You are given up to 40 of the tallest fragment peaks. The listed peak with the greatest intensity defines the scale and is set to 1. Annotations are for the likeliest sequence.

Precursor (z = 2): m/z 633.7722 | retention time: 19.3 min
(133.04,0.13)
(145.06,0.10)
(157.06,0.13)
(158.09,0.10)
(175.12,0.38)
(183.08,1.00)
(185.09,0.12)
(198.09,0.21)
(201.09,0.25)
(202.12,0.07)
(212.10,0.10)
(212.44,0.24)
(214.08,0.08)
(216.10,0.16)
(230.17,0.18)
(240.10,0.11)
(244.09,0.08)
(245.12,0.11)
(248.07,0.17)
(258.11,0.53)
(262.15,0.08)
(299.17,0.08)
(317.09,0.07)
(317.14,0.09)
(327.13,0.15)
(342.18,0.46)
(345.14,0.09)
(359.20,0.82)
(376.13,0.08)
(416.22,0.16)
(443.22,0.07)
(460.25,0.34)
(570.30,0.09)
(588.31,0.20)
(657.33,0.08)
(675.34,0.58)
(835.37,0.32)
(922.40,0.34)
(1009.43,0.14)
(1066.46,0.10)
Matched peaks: y1 175.12, y2 262.15, y3 359.20, y4 460.25, y5 588.31, y6 675.34, y7 835.37, y8 922.40, y9 1009.43, y10 1066.46, b2 201.09, b3 258.11, b4 345.14, y1-NH3 158.09, y2-NH3 245.12, y3-NH3 342.18, y4-NH3 443.22, y5-H2O 570.30, y6-H2O 657.33, b2-H2O 183.08, b3-H2O 240.10, b4-H2O 327.13, a4 317.14, GS internal 145.06, PS internal 185.09, SQ-H2O internal 198.09, SQ internal 216.10, SC[+57.0215] internal 248.07, C[+57.0215]SQ internal 376.13, imm C(cam) 133.04
Plausible peptides:
#1 [+42.0106]-SAGSSC[+57.0215]SQTPSR (99%)
Mods: acetylation on the N-terminus and carbamidomethylation on C6; Elemental formula: C47H79N17O22S; Error: -0.6 ppm; Bond coverage: 10 of 11; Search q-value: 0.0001; From protein: Eukaryotic translation initiation factor 4E-binding protein 1 (Eif4ebp1, Q60876); Location: 2-13

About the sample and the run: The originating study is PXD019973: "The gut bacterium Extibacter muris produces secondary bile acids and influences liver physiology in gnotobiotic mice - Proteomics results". The sample comes from Mus musculus. Conditions of this sample: material: liver. The protein sample was treated with trypsin for digestion. Measured on Q Exactive HF.